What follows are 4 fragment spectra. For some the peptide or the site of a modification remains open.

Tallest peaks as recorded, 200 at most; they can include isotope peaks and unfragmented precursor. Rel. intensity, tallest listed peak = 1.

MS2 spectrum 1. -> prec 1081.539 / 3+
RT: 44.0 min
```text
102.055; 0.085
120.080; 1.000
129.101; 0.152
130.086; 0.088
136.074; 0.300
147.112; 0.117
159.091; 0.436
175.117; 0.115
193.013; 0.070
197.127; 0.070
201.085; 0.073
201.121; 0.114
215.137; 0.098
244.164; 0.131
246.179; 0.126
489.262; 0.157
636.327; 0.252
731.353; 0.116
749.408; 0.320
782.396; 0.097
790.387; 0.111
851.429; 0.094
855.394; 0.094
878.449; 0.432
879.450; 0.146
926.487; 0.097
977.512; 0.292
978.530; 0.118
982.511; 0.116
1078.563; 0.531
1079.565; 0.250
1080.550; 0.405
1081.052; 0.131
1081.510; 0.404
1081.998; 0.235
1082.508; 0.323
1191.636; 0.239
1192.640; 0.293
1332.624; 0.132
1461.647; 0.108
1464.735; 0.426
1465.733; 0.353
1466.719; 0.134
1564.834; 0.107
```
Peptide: GLWEFRLEN[+0.9840]GEEFAVGSELTVELFNEVK 0.35 / GLWEFR[+0.9840]LENGEEFAVGSELTVELFNEVK 0.05
Observed mass: 3241.595 Da
Assignments (first sequence): 102.055 = imm(E), 120.080 = imm(F), 129.101 = y1-H2O, 130.086 = y1-NH3, 147.112 = y1, 159.091 = imm(W), 197.127 = internal LT-H2O, 201.121 = internal TV, 215.137 = internal LT, 246.179 = y2, 489.262 = y4, 636.327 = y5, 749.408 = y6, 782.396 = y14++, 878.449 = y7, 879.450 = y7 isotope, 977.512 = y8, 1078.563 = y9, 1079.565 = y9 isotope, 1191.636 = y10, 1192.640 = y10 isotope, 1332.624 = b11, 1461.647 = b12, 1464.735 = y13, 1465.733 = y13 isotope

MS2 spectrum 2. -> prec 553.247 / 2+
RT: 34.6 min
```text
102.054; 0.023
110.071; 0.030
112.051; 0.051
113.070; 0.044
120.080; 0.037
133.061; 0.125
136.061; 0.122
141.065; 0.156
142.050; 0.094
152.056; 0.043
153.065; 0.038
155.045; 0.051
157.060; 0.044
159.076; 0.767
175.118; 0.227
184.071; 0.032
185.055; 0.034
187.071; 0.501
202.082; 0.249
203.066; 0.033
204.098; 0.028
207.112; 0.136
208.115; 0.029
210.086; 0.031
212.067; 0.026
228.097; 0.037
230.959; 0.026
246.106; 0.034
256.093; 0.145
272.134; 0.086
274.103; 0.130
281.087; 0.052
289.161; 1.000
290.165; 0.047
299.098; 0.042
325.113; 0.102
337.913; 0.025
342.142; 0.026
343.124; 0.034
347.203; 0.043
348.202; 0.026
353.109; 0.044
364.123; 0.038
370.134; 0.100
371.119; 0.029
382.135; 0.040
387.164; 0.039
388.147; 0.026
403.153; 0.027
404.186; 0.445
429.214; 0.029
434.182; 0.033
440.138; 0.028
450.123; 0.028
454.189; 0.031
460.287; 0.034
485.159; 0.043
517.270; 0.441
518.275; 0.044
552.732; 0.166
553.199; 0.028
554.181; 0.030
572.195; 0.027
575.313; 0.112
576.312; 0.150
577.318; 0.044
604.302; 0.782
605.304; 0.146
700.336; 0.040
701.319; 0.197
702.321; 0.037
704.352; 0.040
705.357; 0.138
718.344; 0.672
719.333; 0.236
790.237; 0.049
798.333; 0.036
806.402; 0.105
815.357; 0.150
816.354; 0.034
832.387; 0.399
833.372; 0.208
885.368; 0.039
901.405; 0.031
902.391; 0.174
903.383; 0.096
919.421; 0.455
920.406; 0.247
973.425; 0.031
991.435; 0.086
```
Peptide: N[+0.9840]ASNNSLDNR 0.90
Modifications: deamidation on N1
Elemental formula: C41H68N16O20
Calculated monoisotopic mass: 1104.4796 Da
Intensity explained: 67%
From protein: Outer membrane protein U (ompU, P0C6Q6)
Position in protein: 98-107
Observed mass: 1104.479 Da
Assignments: 159.076 = a2, 175.118 = y1, 184.071 = internal SN-H2O, 187.071 = b2, 202.082 = internal SN, 246.106 = a3, 256.093 = b3-H2O, 272.134 = y2-NH3, 274.103 = b3, 289.161 = y2, 290.165 = y2 isotope, 370.134 = b4-H2O, 371.119 = b4-NH3, 387.164 = y3-NH3, 388.147 = b4, 403.153 = internal SNNS, 404.186 = y3, 485.159 = b5-NH3, 517.270 = y4, 518.275 = y4 isotope, 572.195 = b6-NH3, 604.302 = y5, 605.304 = y5 isotope, 700.336 = y6-H2O, 701.319 = y6-NH3, 702.321 = y6-NH3 isotope, 718.344 = y6, 815.357 = y7-NH3, 816.354 = y7-NH3 isotope, 832.387 = y7, 901.405 = y8-H2O, 902.391 = y8-NH3, 919.421 = y8, 973.425 = y9-NH3

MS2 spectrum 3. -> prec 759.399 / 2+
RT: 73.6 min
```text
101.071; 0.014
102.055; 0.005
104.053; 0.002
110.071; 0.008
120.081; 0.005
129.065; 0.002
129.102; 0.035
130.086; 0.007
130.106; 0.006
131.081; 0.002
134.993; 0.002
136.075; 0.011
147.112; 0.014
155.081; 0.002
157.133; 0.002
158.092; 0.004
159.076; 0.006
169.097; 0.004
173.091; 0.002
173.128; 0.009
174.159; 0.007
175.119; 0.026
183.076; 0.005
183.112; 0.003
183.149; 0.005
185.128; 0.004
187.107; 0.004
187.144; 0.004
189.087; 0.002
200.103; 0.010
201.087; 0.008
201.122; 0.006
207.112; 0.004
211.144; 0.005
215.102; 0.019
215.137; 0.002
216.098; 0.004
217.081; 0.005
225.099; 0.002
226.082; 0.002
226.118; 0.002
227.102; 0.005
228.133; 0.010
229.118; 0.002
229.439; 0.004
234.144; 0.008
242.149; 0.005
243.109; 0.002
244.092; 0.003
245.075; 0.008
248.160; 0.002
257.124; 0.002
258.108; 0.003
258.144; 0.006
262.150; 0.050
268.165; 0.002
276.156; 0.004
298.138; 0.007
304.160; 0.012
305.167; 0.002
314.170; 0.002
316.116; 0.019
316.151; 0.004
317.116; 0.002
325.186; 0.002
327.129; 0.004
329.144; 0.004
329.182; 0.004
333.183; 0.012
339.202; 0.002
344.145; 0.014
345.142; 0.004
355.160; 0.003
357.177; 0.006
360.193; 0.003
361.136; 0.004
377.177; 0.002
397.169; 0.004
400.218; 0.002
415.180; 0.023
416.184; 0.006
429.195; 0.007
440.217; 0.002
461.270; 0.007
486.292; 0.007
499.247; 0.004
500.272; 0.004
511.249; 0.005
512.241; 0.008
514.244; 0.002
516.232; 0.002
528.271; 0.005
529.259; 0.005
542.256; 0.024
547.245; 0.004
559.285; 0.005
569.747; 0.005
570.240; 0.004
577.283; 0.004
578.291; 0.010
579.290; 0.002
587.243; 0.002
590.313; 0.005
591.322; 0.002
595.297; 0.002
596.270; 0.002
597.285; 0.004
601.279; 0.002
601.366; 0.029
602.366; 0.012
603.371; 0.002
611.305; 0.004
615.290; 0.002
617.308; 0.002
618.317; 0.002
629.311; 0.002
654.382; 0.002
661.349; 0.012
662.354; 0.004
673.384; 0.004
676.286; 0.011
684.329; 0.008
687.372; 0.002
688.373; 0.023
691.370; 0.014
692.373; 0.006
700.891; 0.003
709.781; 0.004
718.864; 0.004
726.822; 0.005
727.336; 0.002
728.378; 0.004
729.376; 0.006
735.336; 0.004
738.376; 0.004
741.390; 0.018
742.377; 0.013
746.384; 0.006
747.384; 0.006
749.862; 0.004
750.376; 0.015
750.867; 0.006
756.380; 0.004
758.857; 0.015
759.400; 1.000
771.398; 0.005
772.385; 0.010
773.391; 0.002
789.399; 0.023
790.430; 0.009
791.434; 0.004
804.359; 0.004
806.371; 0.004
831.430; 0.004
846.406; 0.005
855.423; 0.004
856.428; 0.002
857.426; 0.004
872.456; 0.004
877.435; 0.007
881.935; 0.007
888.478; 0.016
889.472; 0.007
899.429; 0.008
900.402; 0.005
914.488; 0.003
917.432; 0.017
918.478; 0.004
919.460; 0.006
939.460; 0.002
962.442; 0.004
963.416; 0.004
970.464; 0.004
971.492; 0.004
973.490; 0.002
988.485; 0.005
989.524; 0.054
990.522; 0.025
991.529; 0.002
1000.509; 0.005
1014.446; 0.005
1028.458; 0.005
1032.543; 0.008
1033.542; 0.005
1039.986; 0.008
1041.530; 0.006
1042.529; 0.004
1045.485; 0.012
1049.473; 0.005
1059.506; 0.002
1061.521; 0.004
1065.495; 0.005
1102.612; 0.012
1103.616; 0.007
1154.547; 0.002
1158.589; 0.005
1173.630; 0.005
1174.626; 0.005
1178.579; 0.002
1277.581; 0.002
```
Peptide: VDEAITVQAEQVSK with an M+1 precursor 0.99
Modifications: none
Elemental formula: C64H109N17O25
Calculated monoisotopic mass: 1515.7781 Da
Intensity explained: 18%
From protein: Type I restriction modification DNA specificity domain-containing protein (VC_1768, Q9KR75)
Position in protein: 426-439
Observed mass: 1516.783 Da (M+1 peak)
Assignments: 101.071 = imm(Q), 102.055 = imm(E), 129.102 = y1-H2O, 130.086 = y1-NH3, 130.106 = y1-H2O isotope, 147.112 = y1, 187.107 = a2, 215.102 = b2, 234.144 = y2, 314.170 = internal EAI, 316.151 = a3, 329.144 = internal QAE, 329.182 = internal TVQ, 344.145 = b3, 357.177 = internal EQV, 397.169 = b4-H2O, 400.218 = internal TVQA, 415.180 = b4, 416.184 = b4 isotope, 429.195 = internal DEAI, 461.270 = y4, 500.272 = a5, 528.271 = b5, 590.313 = y5, 591.322 = y5 isotope, 611.305 = b6-H2O, 629.311 = b6, 661.349 = y6, 662.354 = y6 isotope, 728.378 = b7, 729.376 = b7 isotope, 750.376 = precursor-NH3++, 771.398 = y7-H2O, 772.385 = y7-NH3, 773.391 = y7-NH3 isotope, 789.399 = y7, 888.478 = y8, 989.524 = y9, 990.522 = y9 isotope, 991.529 = y9 2nd isotope, 1102.612 = y10, 1103.616 = y10 isotope, 1173.630 = y11, 1174.626 = y11 isotope

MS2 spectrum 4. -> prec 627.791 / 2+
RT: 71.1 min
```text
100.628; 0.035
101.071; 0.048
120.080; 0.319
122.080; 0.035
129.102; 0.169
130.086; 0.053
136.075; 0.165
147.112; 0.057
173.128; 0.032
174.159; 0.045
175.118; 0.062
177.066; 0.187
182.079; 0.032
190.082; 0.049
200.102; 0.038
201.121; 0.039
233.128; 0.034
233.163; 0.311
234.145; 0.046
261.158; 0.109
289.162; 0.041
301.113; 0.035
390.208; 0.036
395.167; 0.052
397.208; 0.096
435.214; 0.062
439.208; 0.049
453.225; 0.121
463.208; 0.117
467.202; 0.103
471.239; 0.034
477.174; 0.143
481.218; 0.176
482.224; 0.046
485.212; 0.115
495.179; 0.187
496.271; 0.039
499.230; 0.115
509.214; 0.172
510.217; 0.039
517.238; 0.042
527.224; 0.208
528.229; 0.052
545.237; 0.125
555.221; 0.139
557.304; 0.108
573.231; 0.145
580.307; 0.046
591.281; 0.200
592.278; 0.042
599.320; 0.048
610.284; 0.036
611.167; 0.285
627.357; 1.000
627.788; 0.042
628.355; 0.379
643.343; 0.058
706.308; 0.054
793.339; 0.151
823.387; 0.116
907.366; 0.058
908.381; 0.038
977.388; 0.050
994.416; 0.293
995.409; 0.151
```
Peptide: LFSNSN[+0.9840]SNTGGR 0.98
Modifications: deamidation on N6
Elemental formula: C50H79N17O21
Calculated monoisotopic mass: 1253.5636 Da
Intensity explained: 22%
From protein: Penicillin-binding protein activator LpoA (lpoA, Q9KUE0)
Position in protein: 499-510
Observed mass: 1253.567 Da
Assignments: 120.080 = imm(F), 175.118 = y1, 233.163 = a2, 261.158 = b2, 289.162 = y3, 390.208 = y4, 591.281 = y6, 627.788 = precursor++, 706.308 = y7, 793.339 = y8, 977.388 = y10-NH3, 994.416 = y10

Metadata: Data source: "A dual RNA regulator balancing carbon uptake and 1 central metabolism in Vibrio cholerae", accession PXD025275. Source species: Vibrio cholerae O1 biovar El Tor str. N16961. Sample conditions: material: cell lysate immunoprecipitate; genotype: wild type with SPA-tagged vcdP over-expression plasmid; treatment: anti-FLAG pull-down; medium: LB; time: mid-log phase. Cleavage enzyme: trypsin. Data were collected with HCD fragmentation on Q Exactive Plus.